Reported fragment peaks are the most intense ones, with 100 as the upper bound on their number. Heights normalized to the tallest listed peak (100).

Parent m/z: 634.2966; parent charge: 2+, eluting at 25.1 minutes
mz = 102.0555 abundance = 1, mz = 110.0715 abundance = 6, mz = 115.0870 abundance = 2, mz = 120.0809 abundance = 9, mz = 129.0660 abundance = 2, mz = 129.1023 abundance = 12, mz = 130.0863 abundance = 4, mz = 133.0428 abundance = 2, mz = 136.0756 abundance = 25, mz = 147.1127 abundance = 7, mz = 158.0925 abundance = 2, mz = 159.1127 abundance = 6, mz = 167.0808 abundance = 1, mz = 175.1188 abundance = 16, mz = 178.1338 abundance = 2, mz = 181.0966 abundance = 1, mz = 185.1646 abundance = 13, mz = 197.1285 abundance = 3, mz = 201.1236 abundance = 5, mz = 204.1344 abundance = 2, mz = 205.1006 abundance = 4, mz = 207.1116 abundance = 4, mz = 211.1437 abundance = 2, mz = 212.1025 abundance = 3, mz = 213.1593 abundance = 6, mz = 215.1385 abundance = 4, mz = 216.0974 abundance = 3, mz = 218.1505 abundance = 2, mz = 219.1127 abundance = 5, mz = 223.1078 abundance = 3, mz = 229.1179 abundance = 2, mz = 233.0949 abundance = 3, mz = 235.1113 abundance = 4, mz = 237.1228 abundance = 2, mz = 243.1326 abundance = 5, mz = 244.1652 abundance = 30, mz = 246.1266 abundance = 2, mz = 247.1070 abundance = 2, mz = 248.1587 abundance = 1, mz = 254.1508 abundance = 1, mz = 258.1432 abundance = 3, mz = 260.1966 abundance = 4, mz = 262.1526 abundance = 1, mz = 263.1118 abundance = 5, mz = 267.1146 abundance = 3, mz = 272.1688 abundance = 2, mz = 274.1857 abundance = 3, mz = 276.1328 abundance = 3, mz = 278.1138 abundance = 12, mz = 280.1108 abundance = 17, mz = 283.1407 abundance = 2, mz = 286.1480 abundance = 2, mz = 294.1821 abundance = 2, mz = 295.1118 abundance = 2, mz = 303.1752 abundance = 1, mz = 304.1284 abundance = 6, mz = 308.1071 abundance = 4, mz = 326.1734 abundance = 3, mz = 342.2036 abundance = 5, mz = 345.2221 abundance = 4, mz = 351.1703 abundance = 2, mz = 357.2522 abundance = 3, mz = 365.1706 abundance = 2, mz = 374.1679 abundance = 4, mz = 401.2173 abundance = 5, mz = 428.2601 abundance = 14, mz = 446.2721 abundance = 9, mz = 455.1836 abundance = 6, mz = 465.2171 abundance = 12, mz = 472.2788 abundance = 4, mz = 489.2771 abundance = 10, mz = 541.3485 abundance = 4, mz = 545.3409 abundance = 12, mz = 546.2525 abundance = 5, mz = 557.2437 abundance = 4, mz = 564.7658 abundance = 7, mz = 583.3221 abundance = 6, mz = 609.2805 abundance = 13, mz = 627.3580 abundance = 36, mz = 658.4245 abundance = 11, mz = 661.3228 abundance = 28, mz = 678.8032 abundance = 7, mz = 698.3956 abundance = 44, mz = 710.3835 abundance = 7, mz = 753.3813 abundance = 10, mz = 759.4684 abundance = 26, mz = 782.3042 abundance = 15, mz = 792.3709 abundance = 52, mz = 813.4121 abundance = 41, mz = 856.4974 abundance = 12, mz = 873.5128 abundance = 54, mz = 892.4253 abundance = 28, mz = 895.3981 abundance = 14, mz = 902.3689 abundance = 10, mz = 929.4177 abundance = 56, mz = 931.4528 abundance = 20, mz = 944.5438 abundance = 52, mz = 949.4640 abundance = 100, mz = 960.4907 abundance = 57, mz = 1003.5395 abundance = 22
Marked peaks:
175.1188 → y1
303.1752 → y2
627.3580 → y5
698.3956 → y6
960.4907 → y8
308.1071 → b2
158.0925 → y1-NH3
286.1480 → y2-NH3
133.0428 → a1
280.1108 → a2
120.0809 → immonium F
First choice: C[+57.0215]FFDAPVQQR - high
Modifications: carbamidomethylation on C1
Formula: C56H82N16O16S
Monoisotopic mass: 1266.5815 Da
Error: -2.3 ppm
Explained intensity: 17%
Bonds covered: 5 of 9
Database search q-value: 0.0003
Observed mass: 1266.579 Da
Order taken from the database: C1-F2, F3-D4, P6-Q8
Probable co-eluting peptide: GTYANTLVTGIR, charge 2, m/z 633.35; its peaks: y3 345.2221, y4 446.2721, y5 545.3409, y6 658.4245, y7 759.4684, y8 873.5128

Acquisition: The sample was sourced from Polytomella sp. SAG 198.80. The sample was digested using trypsin. Which instrument? Q Exactive HF.